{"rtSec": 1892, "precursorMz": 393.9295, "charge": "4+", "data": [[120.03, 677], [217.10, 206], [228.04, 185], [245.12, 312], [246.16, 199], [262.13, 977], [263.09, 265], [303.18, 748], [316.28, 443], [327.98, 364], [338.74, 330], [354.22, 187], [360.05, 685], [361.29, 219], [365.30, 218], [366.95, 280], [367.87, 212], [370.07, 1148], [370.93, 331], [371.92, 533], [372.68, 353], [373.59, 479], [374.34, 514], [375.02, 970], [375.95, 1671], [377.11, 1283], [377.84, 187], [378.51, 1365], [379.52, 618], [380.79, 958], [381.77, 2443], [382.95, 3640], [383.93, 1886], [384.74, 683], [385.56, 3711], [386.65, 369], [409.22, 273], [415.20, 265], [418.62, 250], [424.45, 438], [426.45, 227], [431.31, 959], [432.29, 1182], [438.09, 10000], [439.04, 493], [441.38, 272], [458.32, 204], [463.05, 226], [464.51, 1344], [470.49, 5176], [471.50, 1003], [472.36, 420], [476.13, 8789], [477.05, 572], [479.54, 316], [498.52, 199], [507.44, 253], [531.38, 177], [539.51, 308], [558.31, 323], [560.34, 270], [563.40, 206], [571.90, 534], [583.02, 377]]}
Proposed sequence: FNFSHGDHAEQGAR
Match probability: 99%
Could also be: n/a
Formula: C67H93N23O22; Monoisotopic mass: 1571.6866 Da; Precursor error: +1.5 ppm; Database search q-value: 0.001; Organism: Streptococcus agalactiae
Peak identities: y(12)+++ = 438.09 | y(13)+++ = 476.13 | y(9)++ = 470.49 | b(10)+++ = 381.77 | b(2) = 262.13 | y(4) = 431.31 | y(3) = 303.18 | b(3) = 409.22 | y(5) = 560.34

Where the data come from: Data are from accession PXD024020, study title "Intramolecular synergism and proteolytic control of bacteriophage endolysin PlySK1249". The study's record names Streptococcus agalactiae FSL S3-026 and Streptococcus dysgalactiae subsp. equisimilis SK1249. The sample was digested using trypsin. Low-resolution MS/MS; allow 0.5 m/z on fragment masses.